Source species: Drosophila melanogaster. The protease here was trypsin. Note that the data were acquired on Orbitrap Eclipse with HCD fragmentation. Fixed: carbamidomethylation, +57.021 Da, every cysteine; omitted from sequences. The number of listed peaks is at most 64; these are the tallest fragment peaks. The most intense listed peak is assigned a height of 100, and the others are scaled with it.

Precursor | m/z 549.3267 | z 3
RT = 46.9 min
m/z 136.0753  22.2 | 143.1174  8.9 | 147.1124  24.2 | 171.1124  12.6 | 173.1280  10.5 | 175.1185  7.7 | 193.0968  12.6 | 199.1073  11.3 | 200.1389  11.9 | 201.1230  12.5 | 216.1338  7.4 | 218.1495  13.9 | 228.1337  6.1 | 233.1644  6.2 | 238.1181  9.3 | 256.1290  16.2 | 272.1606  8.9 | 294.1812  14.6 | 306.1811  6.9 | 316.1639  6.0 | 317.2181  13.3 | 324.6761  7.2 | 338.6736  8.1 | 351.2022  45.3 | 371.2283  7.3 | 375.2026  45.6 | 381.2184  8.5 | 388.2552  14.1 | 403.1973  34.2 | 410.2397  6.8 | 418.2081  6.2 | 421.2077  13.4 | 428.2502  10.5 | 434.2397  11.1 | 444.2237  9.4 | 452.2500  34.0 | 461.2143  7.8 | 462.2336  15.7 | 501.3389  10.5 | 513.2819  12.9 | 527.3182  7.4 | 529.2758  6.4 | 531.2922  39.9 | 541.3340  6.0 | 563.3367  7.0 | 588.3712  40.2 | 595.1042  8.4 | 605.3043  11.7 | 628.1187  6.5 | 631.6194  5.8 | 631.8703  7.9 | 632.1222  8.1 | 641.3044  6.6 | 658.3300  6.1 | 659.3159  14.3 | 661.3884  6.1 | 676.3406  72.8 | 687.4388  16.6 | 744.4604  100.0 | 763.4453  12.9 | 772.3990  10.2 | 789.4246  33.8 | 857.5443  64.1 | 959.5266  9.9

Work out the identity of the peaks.
LG-CO internal (143.12), y1 (147.11), LG internal (171.11), b2-NH3 (199.11), y2-H2O (200.14), y2-NH3 (201.12), b2 (216.13), y2 (218.15), SLA internal (272.16), y3 (317.22), b7 2+ (338.67), y4-NH3 (371.23), y4 (388.26), b4-NH3 (403.20), y5 (501.34), y6 (588.37), b6 (605.30), b7-H2O (658.33), b7-NH3 (659.32), b7 (676.34), y7 (687.44), y8 (744.46), b8-NH3 (772.40), b8 (789.42), y9 (857.54), b10 (959.53)

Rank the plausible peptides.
{"SKFGANAILGVSLAVAK": 0.99}

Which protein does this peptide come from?
Enolase (Eno, P15007), residues 171 to 187.